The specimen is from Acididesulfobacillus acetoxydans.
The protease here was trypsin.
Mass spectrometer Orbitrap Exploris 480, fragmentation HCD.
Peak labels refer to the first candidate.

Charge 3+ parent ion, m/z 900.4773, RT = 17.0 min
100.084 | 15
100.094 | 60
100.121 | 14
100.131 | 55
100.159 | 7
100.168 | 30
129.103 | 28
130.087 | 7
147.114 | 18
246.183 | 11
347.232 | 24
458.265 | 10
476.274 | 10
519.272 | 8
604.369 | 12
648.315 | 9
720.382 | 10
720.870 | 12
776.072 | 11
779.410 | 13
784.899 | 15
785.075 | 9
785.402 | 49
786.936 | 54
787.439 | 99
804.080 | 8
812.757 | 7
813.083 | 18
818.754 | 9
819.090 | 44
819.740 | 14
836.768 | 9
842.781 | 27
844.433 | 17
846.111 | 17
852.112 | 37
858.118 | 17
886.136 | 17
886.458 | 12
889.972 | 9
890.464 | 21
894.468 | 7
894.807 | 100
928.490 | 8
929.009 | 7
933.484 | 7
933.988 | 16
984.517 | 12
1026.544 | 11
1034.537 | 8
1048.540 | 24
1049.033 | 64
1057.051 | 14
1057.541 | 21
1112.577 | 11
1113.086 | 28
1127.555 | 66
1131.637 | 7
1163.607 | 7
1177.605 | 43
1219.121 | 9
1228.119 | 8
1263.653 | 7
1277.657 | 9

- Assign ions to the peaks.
  y1-H2O	129.103
y1-NH3	130.087
y1	147.114
y2	246.183
y3	347.232
y4-H2O	458.265
y4	476.274
b5	519.272
y5	604.369
b6	648.315
b14++	720.382
b15++	784.899
y14++	786.936
y14++ isotope	787.439
b8	844.433
b17++	889.972
p-H2O+++	894.468
p-NH3+++	894.807
y17++	928.490
b18++	933.484
y19++	1026.544
b20++	1048.540
b21++	1112.577
b11	1127.555
y10	1131.637
b23-NH3++	1219.121

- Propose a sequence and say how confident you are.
  ASFGREPVPADVGREPLSTEKETVK, 99%